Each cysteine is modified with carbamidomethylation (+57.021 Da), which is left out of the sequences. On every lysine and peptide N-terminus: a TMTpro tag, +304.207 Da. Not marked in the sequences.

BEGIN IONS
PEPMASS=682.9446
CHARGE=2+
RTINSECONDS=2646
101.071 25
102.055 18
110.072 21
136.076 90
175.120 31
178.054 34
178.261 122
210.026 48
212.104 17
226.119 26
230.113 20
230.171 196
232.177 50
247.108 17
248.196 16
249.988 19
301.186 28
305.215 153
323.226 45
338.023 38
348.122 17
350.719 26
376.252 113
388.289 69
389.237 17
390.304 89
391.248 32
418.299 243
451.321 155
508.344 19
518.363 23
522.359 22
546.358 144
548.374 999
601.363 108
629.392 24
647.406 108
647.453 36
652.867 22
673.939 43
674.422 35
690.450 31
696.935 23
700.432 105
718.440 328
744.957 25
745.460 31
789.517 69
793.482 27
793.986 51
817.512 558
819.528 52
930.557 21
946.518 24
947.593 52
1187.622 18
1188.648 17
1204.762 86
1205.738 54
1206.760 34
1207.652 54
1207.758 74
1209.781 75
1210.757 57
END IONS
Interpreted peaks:
451.321	y1
548.374	y2
819.528	y5
947.593	y6
418.299	b1
546.358	b2
647.406	b3
718.440	b4
817.512	b5
930.557	y6-NH3
629.392	b3-H2O
700.432	b4-H2O
390.304	a1
518.363	a2
690.450	a4
789.517	a5
673.939	prec-H2O++
212.104	int QT-H2O
230.113	int QT
101.071	Imm-Q
305.215	cleaved tag
First choice: LQTAVPK
Conf.: very high, 99%
Runners-up: -
Chemical formula: C50[13C]14H111N11[15N]4O16
Monoisotopic mass: 1363.8684 Da
Precursor mass error: +4.6 ppm
Cleavages seen: 6 of 6
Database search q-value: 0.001
Neutral mass: 1363.875 Da
Residues the ladder does not order: none

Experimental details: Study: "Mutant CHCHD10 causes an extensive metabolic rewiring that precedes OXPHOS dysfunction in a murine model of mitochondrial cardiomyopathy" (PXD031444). Organism(s): Mus musculus. The sample: material: heart. Digested with trypsin. The instrument was Orbitrap Fusion Lumos, and the fragmentation method was HCD.